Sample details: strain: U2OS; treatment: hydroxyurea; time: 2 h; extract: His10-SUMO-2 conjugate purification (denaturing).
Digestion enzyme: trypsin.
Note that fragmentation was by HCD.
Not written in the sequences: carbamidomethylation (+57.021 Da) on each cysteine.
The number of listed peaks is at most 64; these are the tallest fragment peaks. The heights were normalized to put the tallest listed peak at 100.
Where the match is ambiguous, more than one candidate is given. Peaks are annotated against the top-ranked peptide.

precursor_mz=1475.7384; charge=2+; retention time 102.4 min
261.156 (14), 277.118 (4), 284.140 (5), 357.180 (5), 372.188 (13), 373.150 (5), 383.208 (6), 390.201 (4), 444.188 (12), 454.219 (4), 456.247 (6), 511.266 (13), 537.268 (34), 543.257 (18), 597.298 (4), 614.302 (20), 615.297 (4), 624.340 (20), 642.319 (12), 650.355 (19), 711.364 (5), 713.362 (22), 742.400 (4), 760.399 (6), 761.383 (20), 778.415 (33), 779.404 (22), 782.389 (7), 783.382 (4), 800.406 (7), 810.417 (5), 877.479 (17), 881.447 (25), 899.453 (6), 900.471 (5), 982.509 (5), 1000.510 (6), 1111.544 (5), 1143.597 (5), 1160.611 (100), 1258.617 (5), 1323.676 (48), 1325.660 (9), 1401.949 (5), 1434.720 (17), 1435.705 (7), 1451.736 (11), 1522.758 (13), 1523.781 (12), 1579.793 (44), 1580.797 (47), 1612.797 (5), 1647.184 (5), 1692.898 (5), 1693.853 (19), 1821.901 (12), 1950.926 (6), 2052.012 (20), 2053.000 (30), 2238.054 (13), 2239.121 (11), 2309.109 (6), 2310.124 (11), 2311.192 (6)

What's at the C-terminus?
K, lysine.

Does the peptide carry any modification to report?
None to report.

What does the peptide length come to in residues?
Residue count: 26.

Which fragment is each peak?
y2 261.16
y3 390.20
y4 537.27
y5 650.36
y6 778.42
y7 877.48
y9 1160.61
y10 1323.68
y11 1451.74
y12 1522.76
y13 1579.79
y14 1692.90
y15 1821.90
y16 1950.93
y17 2052.01
y20 2309.11
b5 456.25
b6 642.32
b7 713.36
b8 800.41
b9 899.45
b10 1000.51
b12 1258.62
y3-H2O 372.19
y6-H2O 760.40
y6-NH3 761.38
y9-NH3 1143.60
y11-NH3 1434.72
b8-H2O 782.39
b9-H2O 881.45
b10-H2O 982.51
b11-H2O 1111.54
int FE 277.12
int PW 284.14
int DAW 373.15
int PWV 383.21
int DAWA 444.19
int PWVQ 511.27
y13 13C 1580.80
y17 13C 2053.00
y20 13C 2310.12

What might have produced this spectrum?
AVVDAWASVTEELGAQYPWVQIFENK
Certainty: 0.99
Not ruled out: none

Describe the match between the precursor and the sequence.
The theoretical m/z is 1475.7347, which gives an error of +2.5 ppm.

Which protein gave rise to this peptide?
Galactose-1-phosphate uridylyltransferase (GALT, P07902), residues 149 to 174.

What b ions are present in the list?
b5, b6, b7, b8, b9, b10 and b12.

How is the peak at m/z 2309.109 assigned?
It is y20 at m/z 2309.109: the last 20 residues (ASVTEELGAQYPWVQIFENK), charge 1+.